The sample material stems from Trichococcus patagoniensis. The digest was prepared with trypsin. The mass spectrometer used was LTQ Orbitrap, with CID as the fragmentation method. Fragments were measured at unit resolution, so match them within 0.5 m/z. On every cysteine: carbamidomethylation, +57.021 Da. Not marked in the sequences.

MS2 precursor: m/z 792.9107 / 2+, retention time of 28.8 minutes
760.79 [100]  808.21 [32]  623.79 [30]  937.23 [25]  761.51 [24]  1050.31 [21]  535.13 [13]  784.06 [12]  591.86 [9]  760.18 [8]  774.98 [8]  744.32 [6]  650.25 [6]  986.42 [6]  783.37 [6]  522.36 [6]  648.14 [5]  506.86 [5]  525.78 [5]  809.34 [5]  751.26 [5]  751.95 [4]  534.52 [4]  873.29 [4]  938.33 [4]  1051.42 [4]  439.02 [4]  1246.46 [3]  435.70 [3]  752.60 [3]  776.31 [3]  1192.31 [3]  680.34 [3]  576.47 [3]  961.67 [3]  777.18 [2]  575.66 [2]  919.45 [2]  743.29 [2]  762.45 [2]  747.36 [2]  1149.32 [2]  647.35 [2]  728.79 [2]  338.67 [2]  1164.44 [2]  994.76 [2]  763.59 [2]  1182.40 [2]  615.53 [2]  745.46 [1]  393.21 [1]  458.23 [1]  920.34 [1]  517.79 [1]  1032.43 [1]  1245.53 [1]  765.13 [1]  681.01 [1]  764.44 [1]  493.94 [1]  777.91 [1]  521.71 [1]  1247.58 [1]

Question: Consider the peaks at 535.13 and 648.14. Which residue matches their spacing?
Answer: A residue mass of 113.08, that of leucine or isoleucine (L/I), matches the observed gap of 113.01.

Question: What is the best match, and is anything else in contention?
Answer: (pyro)-QNLPVLEGTKEM(ox)AR
Estimated probability: 99%
Next best: n/a

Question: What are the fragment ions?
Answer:
808.21: y7
623.79: y11++
937.23: y8
1050.31: y9
535.13: b5
784.06: prec-H2O++
760.18: b7-NH3
650.25: y5
648.14: b6
525.78: y9++
809.34: y7 isotope
751.26: y6
938.33: y8 isotope
1051.42: y9 isotope
1246.46: y11
1192.31: b11
680.34: y12++
1247.58: y11 isotope